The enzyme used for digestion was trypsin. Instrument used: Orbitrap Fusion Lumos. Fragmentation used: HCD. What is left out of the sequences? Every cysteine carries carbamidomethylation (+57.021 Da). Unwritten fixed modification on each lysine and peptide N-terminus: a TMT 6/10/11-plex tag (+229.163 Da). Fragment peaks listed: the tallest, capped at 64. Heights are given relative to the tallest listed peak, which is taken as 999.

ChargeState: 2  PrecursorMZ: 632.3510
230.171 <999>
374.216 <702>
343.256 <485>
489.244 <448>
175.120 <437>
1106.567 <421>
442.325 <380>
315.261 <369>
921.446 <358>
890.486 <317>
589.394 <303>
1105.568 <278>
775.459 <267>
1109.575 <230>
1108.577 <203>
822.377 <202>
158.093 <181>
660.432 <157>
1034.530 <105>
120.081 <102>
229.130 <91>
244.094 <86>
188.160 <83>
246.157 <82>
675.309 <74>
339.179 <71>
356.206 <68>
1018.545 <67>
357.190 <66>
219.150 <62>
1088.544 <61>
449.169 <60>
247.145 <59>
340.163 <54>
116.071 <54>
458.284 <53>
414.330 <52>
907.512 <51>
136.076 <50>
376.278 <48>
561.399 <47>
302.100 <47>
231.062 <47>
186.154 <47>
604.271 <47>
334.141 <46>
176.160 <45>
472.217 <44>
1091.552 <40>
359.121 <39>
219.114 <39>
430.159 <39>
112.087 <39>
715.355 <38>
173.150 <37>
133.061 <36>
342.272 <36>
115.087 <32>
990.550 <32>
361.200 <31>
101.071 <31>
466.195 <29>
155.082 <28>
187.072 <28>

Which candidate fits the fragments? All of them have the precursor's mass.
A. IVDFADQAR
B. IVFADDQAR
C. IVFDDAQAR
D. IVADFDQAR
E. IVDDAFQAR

B, that is, IVFADDQAR. Count the b and y ions that match: 11 for A, 15 for B, 11 for C, 11 for D and 9 for E.

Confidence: very strong, 99%
Explained peaks:
- imm(Q), 101.071
- imm(R-NH3), 112.087
- imm(F), 120.081
- y1-NH3, 158.093
- y1, 175.120
- internal AD, 187.072
- internal FA, 219.114
- internal VF-CO, 219.150
- y2-NH3, 229.130
- cleaved tag, 230.171
- internal DD, 231.062
- internal DQ, 244.094
- y2, 246.157
- internal VF, 247.145
- internal ADD, 302.100
- a1, 315.261
- internal FAD, 334.141
- b1, 343.256
- y3-H2O, 356.206
- y3-NH3, 357.190
- internal DDQ, 359.121
- y3, 374.216
- a2, 414.330
- internal ADDQ, 430.159
- b2, 442.325
- internal FADD, 449.169
- y4-NH3, 472.217
- y4, 489.244
- a3, 561.399
- b3, 589.394
- y5, 604.271
- b4, 660.432
- y6, 675.309
- b5, 775.459
- y7, 822.377
- b6, 890.486
- y8, 921.446
- a7, 990.550
- b7, 1018.545